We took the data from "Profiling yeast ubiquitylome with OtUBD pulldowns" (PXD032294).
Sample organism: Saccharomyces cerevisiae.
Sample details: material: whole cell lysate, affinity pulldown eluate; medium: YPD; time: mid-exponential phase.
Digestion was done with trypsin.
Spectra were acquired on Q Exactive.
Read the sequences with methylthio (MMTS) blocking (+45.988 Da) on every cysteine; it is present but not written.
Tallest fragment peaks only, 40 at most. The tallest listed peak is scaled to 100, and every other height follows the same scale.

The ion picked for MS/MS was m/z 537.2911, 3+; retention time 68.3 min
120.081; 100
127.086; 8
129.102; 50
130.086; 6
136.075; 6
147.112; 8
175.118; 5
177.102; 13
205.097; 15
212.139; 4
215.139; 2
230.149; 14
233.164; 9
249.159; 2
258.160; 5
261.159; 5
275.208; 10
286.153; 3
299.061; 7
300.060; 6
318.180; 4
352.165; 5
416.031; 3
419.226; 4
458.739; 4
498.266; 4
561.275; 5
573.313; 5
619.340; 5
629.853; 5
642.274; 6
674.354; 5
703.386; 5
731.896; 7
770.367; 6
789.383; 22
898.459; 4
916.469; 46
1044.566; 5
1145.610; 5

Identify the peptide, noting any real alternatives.
FGFITKPAETQDKK [99%]

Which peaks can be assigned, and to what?
120.081 = imm F | 129.102 = y1-H2O | 130.086 = y1-NH3 | 147.112 = y1 | 177.102 = a2 | 205.097 = b2 | 212.139 = internal-TK-H2O | 215.139 = internal-IT | 230.149 = internal-TK | 233.164 = internal-FI-CO | 261.159 = internal-FI | 275.208 = y2 | 318.180 = internal-GFI | 352.165 = b3 | 419.226 = internal-GFIT | 458.739 = y8++ | 573.313 = y10++ | 619.340 = y5 | 629.853 = y11++ | 642.274 = internal-PAETQD | 703.386 = y12++ | 731.896 = y13++ | 898.459 = y8-H2O | 916.469 = y8 | 1044.566 = y9 | 1145.610 = y10

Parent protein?
5'-3' exoribonuclease 1 (XRN1, P22147), residues 827 to 840.

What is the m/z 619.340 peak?
The peak at m/z 619.340 is assigned to y5, which represents the last 5 residues (TQDKK), charge 1+.

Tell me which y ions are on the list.
y1, y2, y5, y8, y9, y10, y11, y12 and y13.

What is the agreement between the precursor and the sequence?
Taking 537.2910 as the calculated m/z, the error equals +0.2 ppm.